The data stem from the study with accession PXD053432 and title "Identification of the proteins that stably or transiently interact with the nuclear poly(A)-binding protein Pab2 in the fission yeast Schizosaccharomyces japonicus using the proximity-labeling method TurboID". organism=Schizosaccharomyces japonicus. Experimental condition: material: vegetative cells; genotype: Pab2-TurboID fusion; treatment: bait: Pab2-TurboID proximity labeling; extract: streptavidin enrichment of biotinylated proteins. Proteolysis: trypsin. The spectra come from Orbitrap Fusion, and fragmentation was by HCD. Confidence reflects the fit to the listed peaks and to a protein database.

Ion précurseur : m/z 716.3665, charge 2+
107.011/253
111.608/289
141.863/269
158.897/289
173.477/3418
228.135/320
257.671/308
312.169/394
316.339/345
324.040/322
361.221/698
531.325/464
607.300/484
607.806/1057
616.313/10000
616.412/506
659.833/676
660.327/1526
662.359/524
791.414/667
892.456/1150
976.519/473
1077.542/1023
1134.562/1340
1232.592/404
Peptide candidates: {"LSPGGGATEMAVSVR": "99%"}
Molecular formula: C59H102N18O21S
Precursor mass error: -0.2 ppm
Matched intensity: 65%
Bond coverage: 8 of 14
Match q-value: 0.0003
Source protein: T-complex protein 1 subunit gamma (cct3, B6K4K7)
Position in protein: 405-419
Taxon: Schizosaccharomyces japonicus
Neutral mass: 1430.718 Da
Annotated peaks:
| m/z | ion |
|---|---|
| 361.221 | y3 |
| 531.325 | y5 |
| 791.414 | y7 |
| 892.456 | y8 |
| 1077.542 | y11 |
| 1134.562 | y12 |
| 616.313 | y13(2+) |
| 659.833 | y14(2+) |
| 607.300 | y13-H2O(2+) |
| 607.806 | y13-NH3(2+) |